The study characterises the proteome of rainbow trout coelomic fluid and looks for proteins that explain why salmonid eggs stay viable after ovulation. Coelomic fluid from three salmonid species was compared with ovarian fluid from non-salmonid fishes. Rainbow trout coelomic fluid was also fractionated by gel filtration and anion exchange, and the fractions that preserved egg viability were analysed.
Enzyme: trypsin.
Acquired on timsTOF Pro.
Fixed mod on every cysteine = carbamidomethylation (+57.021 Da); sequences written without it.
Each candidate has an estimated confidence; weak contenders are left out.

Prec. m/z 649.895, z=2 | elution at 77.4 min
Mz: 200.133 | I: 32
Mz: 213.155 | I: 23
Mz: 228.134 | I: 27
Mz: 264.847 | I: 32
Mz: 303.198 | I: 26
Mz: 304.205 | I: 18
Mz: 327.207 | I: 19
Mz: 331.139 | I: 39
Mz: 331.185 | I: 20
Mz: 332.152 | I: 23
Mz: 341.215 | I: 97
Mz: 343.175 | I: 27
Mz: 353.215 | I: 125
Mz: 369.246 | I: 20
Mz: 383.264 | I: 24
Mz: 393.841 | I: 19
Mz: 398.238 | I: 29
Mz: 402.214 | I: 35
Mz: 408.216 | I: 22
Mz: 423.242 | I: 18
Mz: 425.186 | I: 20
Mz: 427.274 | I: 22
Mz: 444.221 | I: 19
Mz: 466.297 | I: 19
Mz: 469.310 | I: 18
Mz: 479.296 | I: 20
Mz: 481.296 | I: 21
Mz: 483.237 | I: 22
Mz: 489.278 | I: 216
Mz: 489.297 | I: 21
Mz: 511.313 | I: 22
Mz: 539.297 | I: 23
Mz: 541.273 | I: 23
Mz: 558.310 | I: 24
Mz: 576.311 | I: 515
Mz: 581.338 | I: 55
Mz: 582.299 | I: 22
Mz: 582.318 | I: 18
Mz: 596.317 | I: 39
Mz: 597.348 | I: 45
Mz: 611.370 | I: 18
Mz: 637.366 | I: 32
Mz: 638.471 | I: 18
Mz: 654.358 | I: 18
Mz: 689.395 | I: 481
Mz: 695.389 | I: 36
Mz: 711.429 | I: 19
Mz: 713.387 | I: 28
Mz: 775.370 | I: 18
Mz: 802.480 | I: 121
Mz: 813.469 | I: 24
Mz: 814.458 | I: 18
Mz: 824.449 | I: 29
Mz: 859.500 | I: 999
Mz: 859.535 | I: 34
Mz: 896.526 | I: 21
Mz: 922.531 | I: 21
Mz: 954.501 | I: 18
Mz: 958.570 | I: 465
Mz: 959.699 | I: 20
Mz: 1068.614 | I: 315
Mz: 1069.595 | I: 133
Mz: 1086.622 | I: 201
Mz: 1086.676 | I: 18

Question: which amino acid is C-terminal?
K, lysine.

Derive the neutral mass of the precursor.
(m/z − 1.00728) × 2 = 1297.775 Da.

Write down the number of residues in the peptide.
Residues: 12.

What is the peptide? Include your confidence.
1. VIQVGIISWGVK - confident

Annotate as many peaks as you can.
b2+ (213.155); internal-QV (228.134); y3+ (303.198); internal-SWG (331.139); b3+ (341.215); internal-WGV (343.175); internal-VGII (383.264); internal-IQVG (398.238); internal-ISWG (444.221); b5-H2O+ (479.296); y4+ (489.278); y5-H2O+ (558.310); y5+ (576.311); y6+ (689.395); y7+ (802.480); y8+ (859.500); y9+ (958.570); y10-H2O+ (1068.614); y10-NH3+ (1069.595); y10+ (1086.622)

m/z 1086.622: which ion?
What appears at m/z 1086.622 is y10+, namely the last 10 residues (QVGIISWGVK), charge 1+.

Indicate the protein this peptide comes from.
C3/C5 convertase (LOC113038496, A0A6P6IVN0, Carassius auratus), residues 694 to 705; the same sequence is also encoded elsewhere (other genes: 16).

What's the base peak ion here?
The ion y8+ accounts for m/z 859.500: the last 8 residues (GIISWGVK), charge 1+.

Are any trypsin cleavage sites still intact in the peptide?
Count: 0.